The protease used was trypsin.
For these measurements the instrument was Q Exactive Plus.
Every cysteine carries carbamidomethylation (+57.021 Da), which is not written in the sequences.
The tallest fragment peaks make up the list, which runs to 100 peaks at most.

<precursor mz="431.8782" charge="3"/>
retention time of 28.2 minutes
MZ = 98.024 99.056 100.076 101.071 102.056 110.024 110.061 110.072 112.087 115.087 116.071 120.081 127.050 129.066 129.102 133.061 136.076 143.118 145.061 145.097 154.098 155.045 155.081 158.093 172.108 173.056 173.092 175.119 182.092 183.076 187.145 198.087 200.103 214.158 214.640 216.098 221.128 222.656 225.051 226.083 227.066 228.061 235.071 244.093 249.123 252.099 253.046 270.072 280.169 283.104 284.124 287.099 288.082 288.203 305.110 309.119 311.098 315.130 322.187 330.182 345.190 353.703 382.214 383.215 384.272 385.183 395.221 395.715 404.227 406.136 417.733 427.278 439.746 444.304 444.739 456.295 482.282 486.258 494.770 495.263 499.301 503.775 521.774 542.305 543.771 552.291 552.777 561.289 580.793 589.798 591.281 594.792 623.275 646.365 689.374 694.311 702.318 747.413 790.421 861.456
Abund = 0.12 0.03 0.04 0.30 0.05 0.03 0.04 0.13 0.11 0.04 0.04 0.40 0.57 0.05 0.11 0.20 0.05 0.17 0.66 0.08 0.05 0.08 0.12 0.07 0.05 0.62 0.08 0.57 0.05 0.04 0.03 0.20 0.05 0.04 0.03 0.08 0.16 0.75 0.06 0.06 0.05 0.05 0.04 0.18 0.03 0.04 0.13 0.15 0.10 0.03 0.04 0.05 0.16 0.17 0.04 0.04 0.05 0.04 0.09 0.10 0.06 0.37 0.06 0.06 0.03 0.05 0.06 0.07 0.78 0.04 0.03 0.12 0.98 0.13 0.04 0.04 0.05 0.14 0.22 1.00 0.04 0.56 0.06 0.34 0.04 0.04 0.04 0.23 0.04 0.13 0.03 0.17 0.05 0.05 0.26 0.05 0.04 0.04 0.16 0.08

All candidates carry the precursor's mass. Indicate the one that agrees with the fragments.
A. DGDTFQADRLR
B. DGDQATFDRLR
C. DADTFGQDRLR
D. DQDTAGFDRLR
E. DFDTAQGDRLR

Option: B; peptide: DGDQATFDRLR. b and y ions matched: 10 for A, 13 for B, 6 for C, 10 for D and 6 for E.

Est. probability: 0.99
Fragment ions: 175.119 = y1+ | 288.203 = y2+ | 444.304 = y3+ | 222.656 = y3++ | 280.169 = y4++ | 353.703 = y5++ | 404.227 = y6++ | 439.746 = y7++ | 503.775 = y8++ | 561.289 = y9++ | 589.798 = y10++ | 173.056 = b2+ | 288.082 = b3+ | 158.093 = y1-NH3+ | 427.278 = y3-NH3+ | 542.305 = y4-NH3+ | 689.374 = y5-NH3+ | 345.190 = y5-NH3++ | 790.421 = y6-NH3+ | 395.221 = y6-H2O++ | 395.715 = y6-NH3++ | 861.456 = y7-NH3+ | 494.770 = y8-H2O++ | 495.263 = y8-NH3++ | 552.777 = y9-NH3++ | 580.793 = y10-H2O++ | 155.045 = b2-H2O+ | 270.072 = b3-H2O+ | 145.061 = a2+ | 145.097 = AT-CO internal | 155.081 = AT-H2O internal | 172.108 = QA-CO internal | 173.092 = AT internal | 200.103 = QA internal | 216.098 = DQ-CO internal | 221.128 = TF-CO internal | 244.093 = DQ internal | 249.123 = TF internal | 315.130 = DQA internal | 101.071 = Imm-Q | 112.087 = Imm-R-NH3 | 120.081 = Imm-F